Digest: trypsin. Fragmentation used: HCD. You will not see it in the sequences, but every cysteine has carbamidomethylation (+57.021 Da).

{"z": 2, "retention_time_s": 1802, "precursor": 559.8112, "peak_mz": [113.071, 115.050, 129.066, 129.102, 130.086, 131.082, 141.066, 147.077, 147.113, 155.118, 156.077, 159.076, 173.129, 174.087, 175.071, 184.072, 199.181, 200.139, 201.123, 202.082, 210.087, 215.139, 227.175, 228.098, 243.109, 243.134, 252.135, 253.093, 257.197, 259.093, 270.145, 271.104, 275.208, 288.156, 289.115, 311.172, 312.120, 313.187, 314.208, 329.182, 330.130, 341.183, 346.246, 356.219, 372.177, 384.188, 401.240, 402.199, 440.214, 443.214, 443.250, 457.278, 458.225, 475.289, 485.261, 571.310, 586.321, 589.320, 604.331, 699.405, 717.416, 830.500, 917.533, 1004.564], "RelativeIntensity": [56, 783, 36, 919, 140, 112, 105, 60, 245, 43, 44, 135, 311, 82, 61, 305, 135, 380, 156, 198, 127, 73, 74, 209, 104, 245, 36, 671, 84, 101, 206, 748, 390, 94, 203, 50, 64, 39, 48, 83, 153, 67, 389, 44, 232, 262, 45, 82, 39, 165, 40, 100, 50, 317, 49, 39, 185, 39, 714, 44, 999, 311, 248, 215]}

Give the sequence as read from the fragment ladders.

The neutral mass calculated from the precursor m/z 559.8112 and charge 2+ is 1117.608 Da.

Beginning at water plus a proton (19.018), read the y ions from the C-terminus:
y1 147.113: +128.095 = K
y2 275.208: +128.095 = K
y3 346.246: +71.038 = A
y4 475.289: +129.043 = E
y5 604.331: +129.042 = E
y6 717.416: +113.085 = L/I
y7 830.500: +113.084 = L/I
y8 917.533: +87.033 = S
y9 1004.564: +87.031 = S
Remainder from the last y ion to MH+: 114.05 = perhaps N, or G + G

b ions in order from the N-terminus, measured from a proton (1.007):
b 115.050: +114.043 = perhaps N, or G + G
b 202.082: +87.032 = S
b 289.115: +87.033 = S
b 402.199: +113.084 = L/I

Reading, N- to C-terminus: [gap 114.043]SSLLEEAKK (unresolved stretches are given as masses). L = Leu or Ile.

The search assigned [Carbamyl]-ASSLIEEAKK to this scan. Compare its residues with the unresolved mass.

- [Carbamyl]-A: calculated 114.043, observed 114.043
Whole peptide: calculated 1117.598 Da, measured 1117.608.

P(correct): 0.99
Fragment matches:
b1+ 115.05
y1-H2O+ 129.10
y1-NH3+ 130.09
int SS-CO 147.08
y1+ 147.11
int SL-CO 173.13
a2+ 174.09
int SS 175.07
b2-H2O+ 184.07
int LI-CO 199.18
int AK 200.14
int SL 201.12
b2+ 202.08
int IE-CO 215.14
int LI 227.18
int IE 243.13
y2-H2O+ 257.20
int EE 259.09
int SSL-H2O 270.15
b3-H2O+ 271.10
y2+ 275.21
int SSL 288.16
b3+ 289.12
int EAK-H2O 311.17
int EEA-H2O 312.12
int SLI 314.21
int EAK 329.18
int EEA 330.13
y3+ 346.25
int LIE 356.22
int IEE 372.18
b4-H2O+ 384.19
int SSLI 401.24
b4+ 402.20
int IEEA 443.21
int SLIE 443.25
y4-H2O+ 457.28
int EEAK 458.23
y4+ 475.29
int LIEE 485.26
y5-H2O+ 586.32
y5+ 604.33
y6-H2O+ 699.41
y6+ 717.42
y7+ 830.50
y8+ 917.53
y9+ 1004.56